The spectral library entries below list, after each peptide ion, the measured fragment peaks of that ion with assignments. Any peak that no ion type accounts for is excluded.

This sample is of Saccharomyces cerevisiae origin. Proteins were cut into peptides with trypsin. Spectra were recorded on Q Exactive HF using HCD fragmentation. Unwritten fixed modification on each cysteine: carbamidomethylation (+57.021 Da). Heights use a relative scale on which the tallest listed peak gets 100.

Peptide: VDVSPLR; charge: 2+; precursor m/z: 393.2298
(157.097 1%) <SP-CO internal>|(158.092 2%) <y1-NH3>|(175.119 20%) <y1>|(183.149 6%) <PL-CO internal>|(185.092 2%) <SP internal>|(187.108 33%) <a2>|
(211.144 7%) <PL internal>|(215.102 33%) <b2>|(271.177 1%) <y2-NH3>|(284.123 1%) <DVS-H2O internal>|(288.203 1%) <y2>|(302.134 2%) <DVS internal>|
(314.172 2%) <b3>|(368.229 14%) <y3-NH3>|(385.255 33%) <y3>|(454.274 2%) <y4-H2O>|(455.260 6%) <y4-NH3>|(472.288 64%) <y4>|
(553.343 5%) <y5-H2O>|(554.334 2%) <y5-NH3>|(571.356 100%) <y5>|(668.372 4%) <y6-H2O>|(669.361 2%) <y6-NH3>|(686.383 92%) <y6>
Conf.: 99%

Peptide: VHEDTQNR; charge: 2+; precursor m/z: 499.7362
(110.072 41%) <imm H>|(158.092 4%) <y1-NH3>|(175.119 19%) <y1>|(209.139 14%) <a2>|(237.134 44%) <b2>|(239.112 5%) <HE-CO internal>|
(249.098 4%) <HE-H2O internal>|(267.110 9%) <HE internal>|(366.177 9%) <b3>|(441.688 7%) <y7-NH3^2>|(450.202 90%) <y7^2>|(518.268 29%) <y4>|
(633.296 32%) <y5>|(744.325 10%) <y6-H2O>|(745.310 5%) <y6-NH3>|(762.336 100%) <y6>|(899.387 5%) <y7>
Conf.: 99%

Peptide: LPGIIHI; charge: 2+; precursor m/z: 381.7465
(110.072 40%) <imm H>|(127.087 2%) <PG-CO internal>|(132.102 6%) <y1>|(143.118 2%) <GI-CO internal>|(155.081 9%) <PG internal>|(171.113 2%) <GI internal>|
(183.149 10%) <a2>|(211.144 6%) <b2>|(240.170 2%) <a3>|(251.150 12%) <y2-H2O>|(268.166 39%) <b3>|(269.161 50%) <y2>|
(316.200 2%) <b6^2>|(325.205 100%) <y6^2>|(364.235 2%) <y3-H2O>|(421.256 10%) <GIIH internal>|(495.331 4%) <y4>|(518.309 19%) <PGIIH internal>|
(552.351 34%) <y5>|(631.394 3%) <b6>|(649.403 19%) <y6>
Conf.: 95%

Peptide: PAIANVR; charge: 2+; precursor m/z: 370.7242
(141.102 54%) <a2>|(158.093 7%) <y1-NH3>|(169.097 56%) <b2>|(175.119 89%) <y1>|(388.230 7%) <y3>|(459.267 41%) <y4>|
(572.352 84%) <y5>|(643.389 100%) <y6>
Conf.: 98%